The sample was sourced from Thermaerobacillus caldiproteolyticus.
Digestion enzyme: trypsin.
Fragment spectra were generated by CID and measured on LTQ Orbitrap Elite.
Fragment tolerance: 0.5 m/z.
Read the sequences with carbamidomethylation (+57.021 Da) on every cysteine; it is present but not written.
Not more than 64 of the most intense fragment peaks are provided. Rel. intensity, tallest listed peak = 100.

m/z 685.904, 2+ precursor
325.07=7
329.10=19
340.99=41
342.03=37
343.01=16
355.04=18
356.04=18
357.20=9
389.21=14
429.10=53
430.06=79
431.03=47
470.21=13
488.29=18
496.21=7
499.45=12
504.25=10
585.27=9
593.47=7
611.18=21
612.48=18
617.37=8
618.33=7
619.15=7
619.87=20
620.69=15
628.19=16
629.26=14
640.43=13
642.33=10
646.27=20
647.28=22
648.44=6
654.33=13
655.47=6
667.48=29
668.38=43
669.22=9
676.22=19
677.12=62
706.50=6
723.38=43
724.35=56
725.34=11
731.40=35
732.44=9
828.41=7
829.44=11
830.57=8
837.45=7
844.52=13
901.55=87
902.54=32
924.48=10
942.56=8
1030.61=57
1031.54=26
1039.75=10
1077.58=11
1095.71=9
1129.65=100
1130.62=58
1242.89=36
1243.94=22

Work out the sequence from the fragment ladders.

The uncharged mass of the precursor at m/z 685.904 (2+) is 1369.793 Da.

y series, read from the C-terminus, starting from water plus a proton (19.018):
y? 389.21: +370.19 = an unresolved gap
y? 488.29: +99.08 = V
y? 617.37: +129.08 = E
y? 731.40: +114.03 = N
y? 844.52: +113.12 = L/I
y? 901.55: +57.03 = G
y? 1030.61: +129.06 = E
y? 1129.65: +99.04 = V
y? 1242.89: +113.24 = L/I
Mass difference, last y ion to MH+: 127.91 = K/Q

b ions read from the N-terminal end; the starting point is a proton (1.007):
b? 470.21: +469.20 = an unresolved gap
b? 640.43: +170.22 = perhaps A + V, or G + L/I (order unknown)
b? 1095.71: +455.28 = an unresolved gap
Step from the final b ion to the whole peptide (MH+ - H2O): 257.08 = perhaps A + W, or C(+57.02) + P, or E + K/Q, or R + T (order unknown)

Across the two ladders, b 1095.71 to the complement of y 389.21: 113.11 = L/I

From these steps alone: (K/Q)LVEGLNEVL[gap 257.08]. I and L are not distinguished.

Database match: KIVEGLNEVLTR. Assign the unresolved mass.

Gap 257.08 -> TR (257.149)
Total: 1369.793 Da calculated, 1369.793 Da from the precursor.

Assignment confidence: secure, 99%
Ions assigned: 389.21 [y3], 470.21 [b4], 488.29 [y4], 499.45 [a5], 612.48 [a6], 617.37 [y5], 640.43 [b6], 677.12 [p-H2O²⁺], 731.40 [y6], 732.44 [y6 iso1], 844.52 [y7], 901.55 [y8], 902.54 [y8 iso1], 1030.61 [y9], 1031.54 [y9 iso1], 1077.58 [b10-H2O], 1095.71 [b10], 1129.65 [y10], 1130.62 [y10 iso1], 1242.89 [y11], 1243.94 [y11 iso1]